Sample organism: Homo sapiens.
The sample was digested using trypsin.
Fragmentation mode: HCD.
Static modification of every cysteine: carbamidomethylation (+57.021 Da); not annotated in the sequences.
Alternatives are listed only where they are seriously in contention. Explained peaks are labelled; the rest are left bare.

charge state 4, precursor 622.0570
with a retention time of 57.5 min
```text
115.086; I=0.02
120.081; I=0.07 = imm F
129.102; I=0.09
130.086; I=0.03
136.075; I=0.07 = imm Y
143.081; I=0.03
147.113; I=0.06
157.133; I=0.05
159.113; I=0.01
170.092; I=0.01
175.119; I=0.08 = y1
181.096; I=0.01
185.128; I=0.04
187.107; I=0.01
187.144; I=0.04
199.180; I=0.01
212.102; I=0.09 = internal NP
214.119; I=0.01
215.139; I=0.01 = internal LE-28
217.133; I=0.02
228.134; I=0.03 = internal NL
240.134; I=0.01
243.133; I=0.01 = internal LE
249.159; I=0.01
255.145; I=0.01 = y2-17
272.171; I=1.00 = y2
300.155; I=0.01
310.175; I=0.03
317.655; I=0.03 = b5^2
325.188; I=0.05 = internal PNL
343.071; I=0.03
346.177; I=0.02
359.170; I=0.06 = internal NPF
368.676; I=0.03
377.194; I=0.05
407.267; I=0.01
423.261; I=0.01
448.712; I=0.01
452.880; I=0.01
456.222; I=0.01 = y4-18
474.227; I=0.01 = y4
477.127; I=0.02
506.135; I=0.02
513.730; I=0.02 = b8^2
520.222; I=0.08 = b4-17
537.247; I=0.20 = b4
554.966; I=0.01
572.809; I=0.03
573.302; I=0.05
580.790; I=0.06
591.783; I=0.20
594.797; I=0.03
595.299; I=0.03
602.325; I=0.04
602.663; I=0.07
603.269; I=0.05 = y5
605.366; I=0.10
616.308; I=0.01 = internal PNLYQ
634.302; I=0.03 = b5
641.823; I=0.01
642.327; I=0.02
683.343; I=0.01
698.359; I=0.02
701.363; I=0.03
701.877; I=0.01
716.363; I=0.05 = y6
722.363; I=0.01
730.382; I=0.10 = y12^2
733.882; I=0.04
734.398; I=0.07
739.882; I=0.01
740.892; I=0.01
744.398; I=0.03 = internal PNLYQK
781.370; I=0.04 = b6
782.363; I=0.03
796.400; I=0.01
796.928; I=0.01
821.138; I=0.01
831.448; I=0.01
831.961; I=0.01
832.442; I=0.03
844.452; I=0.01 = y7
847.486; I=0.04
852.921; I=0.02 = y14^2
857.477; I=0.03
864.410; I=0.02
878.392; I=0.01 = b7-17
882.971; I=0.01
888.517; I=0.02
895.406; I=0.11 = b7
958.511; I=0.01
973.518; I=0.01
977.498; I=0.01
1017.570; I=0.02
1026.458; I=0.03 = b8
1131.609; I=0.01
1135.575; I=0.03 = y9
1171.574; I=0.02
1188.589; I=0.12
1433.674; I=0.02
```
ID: KFM[Oxidation]NPFNMPNLYQKLESDPR
P(correct): 0.99
Next best: -
Error: +2.4 ppm; Bond coverage: 12 of 19; Neutral mass: 2484.199 Da